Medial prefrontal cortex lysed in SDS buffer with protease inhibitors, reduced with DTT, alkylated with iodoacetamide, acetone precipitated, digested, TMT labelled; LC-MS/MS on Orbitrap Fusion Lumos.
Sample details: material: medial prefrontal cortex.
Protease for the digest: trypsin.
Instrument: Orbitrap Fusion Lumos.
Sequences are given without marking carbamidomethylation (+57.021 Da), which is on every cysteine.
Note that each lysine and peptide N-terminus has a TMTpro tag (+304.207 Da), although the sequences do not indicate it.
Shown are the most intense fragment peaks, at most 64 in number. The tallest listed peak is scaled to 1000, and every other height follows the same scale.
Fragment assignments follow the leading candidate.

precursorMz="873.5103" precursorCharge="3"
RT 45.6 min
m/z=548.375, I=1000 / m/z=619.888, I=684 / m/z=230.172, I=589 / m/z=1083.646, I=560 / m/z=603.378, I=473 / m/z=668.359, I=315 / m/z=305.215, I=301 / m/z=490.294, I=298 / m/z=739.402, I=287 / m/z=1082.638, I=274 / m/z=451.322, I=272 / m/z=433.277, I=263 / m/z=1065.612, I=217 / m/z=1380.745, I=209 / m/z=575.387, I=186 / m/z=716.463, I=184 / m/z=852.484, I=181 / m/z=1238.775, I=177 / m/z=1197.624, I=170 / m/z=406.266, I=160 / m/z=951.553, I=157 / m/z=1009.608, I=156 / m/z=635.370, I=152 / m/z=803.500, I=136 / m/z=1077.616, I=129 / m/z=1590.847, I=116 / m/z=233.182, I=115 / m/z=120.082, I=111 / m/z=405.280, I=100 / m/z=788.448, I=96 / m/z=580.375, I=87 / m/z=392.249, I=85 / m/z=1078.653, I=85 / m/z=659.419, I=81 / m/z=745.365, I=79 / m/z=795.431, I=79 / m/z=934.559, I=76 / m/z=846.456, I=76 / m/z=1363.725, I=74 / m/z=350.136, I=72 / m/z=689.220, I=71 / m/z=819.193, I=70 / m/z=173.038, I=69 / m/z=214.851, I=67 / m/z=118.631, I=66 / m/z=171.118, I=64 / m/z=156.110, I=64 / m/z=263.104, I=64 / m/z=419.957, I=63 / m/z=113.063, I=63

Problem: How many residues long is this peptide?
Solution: Its length is 15 residues.

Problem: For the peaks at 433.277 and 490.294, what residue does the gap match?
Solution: The match is glycine (G): gap 57.017, residue mass 57.021.

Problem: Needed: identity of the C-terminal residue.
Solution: K = lysine.

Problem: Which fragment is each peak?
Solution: y5²⁺ = 619.89, b3 = 603.38, intact tag = 305.22, b2 = 490.29, y1 = 451.32, b1 = 433.28, b7 = 1065.61, b10 = 1380.75, a3 = 575.39, b4 = 716.46, y5 = 1238.78, b5 = 803.50, immonium F = 120.08, a1 = 405.28, internal PEKE = 788.45, y2 = 580.38, b10-NH3 = 1363.73, internal SFD = 350.14

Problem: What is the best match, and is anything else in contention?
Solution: QGILSFDLSDPEKEK
Reliability: 90%
Probable second peptide in the scan: TFDAIVMDPK, 2+, precursor 873.00. Ions: y2 = 548.38, b3 = 668.36, b4 = 739.40, b5 = 852.48, b6 = 951.55, b8 = 1197.62